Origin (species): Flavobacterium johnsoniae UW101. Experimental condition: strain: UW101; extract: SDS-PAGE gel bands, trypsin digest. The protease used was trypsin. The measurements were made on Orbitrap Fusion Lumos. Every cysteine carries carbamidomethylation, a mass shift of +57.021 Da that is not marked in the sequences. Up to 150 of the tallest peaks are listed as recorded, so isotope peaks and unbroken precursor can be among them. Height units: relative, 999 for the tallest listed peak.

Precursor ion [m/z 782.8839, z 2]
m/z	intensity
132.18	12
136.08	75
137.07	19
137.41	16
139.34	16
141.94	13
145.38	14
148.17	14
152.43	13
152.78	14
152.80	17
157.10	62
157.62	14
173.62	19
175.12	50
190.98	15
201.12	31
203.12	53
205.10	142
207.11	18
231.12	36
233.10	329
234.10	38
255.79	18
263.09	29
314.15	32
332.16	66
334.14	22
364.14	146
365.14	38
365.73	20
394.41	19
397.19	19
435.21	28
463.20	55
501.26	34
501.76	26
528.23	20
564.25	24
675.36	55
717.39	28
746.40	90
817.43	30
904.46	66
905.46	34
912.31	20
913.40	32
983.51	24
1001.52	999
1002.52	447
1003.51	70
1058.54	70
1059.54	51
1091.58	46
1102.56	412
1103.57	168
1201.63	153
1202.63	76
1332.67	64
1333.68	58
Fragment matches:
y(1)	175.12
y(6)	675.36
y(7)	746.40
y(8)	817.43
y(9)	904.46
y(10)	1001.52
y(10)²⁺	501.26
y(11)	1102.56
y(12)	1201.63
y(13)	1332.67
b(2)	233.10
b(3)	364.14
b(4)	463.20
b(5)	564.25
y(10)-H2O	983.51
a(2)	205.10
a(4)	435.21
int. VT	201.12
int. MV-CO	203.12
int. MV	231.12
int. MM	263.09
int. MVT-H2O	314.15
int. MVT	332.16
b(2) iso1	234.10
b(3) iso1	365.14
y(10)²⁺ iso1	501.76
y(9) iso1	905.46
y(10) iso1	1002.52
y(10) iso2	1003.51
y(11) iso1	1103.57
y(12) iso1	1202.63
y(13) iso1	1333.68
Call: TMMVTPSAASAGWVR [confident]
Mods: none; Formula: C67H109N19O20S2; Theoretical neutral mass: 1563.7538 Da; Explained intensity: 84%; Bonds covered: 9 of 14; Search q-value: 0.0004; Species: Flavobacterium johnsoniae; Observed mass: 1563.753 Da